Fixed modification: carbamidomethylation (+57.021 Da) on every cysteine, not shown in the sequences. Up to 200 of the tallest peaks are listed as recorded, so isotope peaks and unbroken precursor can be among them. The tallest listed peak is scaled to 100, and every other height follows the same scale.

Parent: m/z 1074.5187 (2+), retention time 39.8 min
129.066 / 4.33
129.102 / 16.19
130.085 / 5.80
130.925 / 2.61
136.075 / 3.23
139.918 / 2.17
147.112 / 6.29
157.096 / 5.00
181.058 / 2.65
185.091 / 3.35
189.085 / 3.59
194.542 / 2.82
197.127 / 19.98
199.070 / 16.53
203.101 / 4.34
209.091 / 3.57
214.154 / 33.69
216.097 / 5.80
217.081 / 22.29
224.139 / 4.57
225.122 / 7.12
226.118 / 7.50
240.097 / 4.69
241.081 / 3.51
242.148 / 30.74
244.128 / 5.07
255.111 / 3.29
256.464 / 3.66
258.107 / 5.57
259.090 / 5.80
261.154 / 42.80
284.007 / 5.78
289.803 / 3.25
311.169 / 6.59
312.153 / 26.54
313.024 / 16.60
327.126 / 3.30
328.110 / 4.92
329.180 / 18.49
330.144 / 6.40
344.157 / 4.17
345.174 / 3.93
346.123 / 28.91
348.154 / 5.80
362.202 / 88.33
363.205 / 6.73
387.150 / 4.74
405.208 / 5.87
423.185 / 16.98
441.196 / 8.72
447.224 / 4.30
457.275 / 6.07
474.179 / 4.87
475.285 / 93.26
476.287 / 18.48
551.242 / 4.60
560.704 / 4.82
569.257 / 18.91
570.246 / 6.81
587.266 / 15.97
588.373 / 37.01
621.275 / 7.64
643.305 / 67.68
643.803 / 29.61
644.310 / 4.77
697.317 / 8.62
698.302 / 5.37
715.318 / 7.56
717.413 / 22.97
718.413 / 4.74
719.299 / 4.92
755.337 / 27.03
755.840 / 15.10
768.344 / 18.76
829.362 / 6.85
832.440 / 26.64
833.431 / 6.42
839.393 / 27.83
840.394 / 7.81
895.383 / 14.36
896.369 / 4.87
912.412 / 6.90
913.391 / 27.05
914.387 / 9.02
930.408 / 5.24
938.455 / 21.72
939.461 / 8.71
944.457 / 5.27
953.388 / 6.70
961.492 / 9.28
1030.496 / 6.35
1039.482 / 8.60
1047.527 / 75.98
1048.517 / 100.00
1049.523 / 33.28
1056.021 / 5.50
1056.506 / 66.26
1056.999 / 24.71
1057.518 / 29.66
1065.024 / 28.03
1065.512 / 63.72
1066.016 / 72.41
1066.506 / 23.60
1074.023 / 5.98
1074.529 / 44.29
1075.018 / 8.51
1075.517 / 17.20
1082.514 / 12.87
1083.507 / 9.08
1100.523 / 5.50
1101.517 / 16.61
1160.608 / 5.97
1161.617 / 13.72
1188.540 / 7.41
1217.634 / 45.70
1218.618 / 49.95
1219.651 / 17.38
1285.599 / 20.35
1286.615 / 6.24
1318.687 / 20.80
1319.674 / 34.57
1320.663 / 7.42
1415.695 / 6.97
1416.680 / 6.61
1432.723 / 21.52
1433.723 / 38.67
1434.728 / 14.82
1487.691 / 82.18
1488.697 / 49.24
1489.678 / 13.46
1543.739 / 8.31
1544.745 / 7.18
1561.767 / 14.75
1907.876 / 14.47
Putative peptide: QLSEEQNTGISQ[Deamidated]DEILTNK
Estimated confidence: 90%
Next best: QLSEEQNTGISQDEILTNK with an M+1 precursor [5%]
Mods: deamidation on Q12
Molecular formula: C88H146N24O38
Calculated monoisotopic mass: 2147.0230 Da
Precursor error: -0.1 ppm
Matched intensity: 53%
Cleavages seen: 16 of 18
Peaks accounted for (first sequence): 147.11 is y1, 261.15 is y2, 362.20 is y3, 475.29 is y4, 588.37 is y5, 717.41 is y6, 832.44 is y7, 961.49 is y8, 1048.52 is y9, 1161.62 is y10, 1218.62 is y11, 1319.67 is y12, 1433.72 is y13, 1561.77 is y14, 242.15 is b2, 329.18 is b3, 587.27 is b5, 715.32 is b6, 829.36 is b7, 930.41 is b8, 1100.52 is b10, 129.10 is y1-H2O, 130.09 is y1-NH3, 244.13 is y2-NH3, 345.17 is y3-NH3, 457.28 is y4-H2O, 944.46 is y8-NH3, 1030.50 is y9-H2O, 1415.70 is y13-H2O, 1416.68 is y13-NH3, 1543.74 is y14-H2O, 224.14 is b2-H2O, 225.12 is b2-NH3, 311.17 is b3-H2O, 312.15 is b3-NH3, 441.20 is b4-NH3, 569.26 is b5-H2O, 570.25 is b5-NH3, 697.32 is b6-H2O, 698.30 is b6-NH3, 912.41 is b8-H2O, 913.39 is b8-NH3, 1082.51 is b10-H2O, 214.15 is a2, 1065.51 is precursor-H2O^2, 189.09 is internal-SE-CO, 199.07 is internal-SE-H2O, 216.10 is internal-NT, 217.08 is internal-SE, 240.10 is internal-EQ-H2O, 241.08 is internal-EE-H2O, 258.11 is internal-EQ, 259.09 is internal-EE, 328.11 is internal-SEE-H2O, 344.16 is internal-QNT, 346.12 is internal-SEE, 387.15 is internal-EEQ, 474.18 is internal-SEEQ, 363.21 is y3 13C, 476.29 is y4 13C, 718.41 is y6 13C, 914.39 is b8-NH3 13C, 1049.52 is y9 13C, 1066.02 is precursor-H2O^2 13C, 1434.73 is y13 13C, 1544.75 is y14-H2O 13C

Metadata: Taxonomy: Homo sapiens. Proteins were cut into peptides with trypsin. Precursors were fragmented using HCD.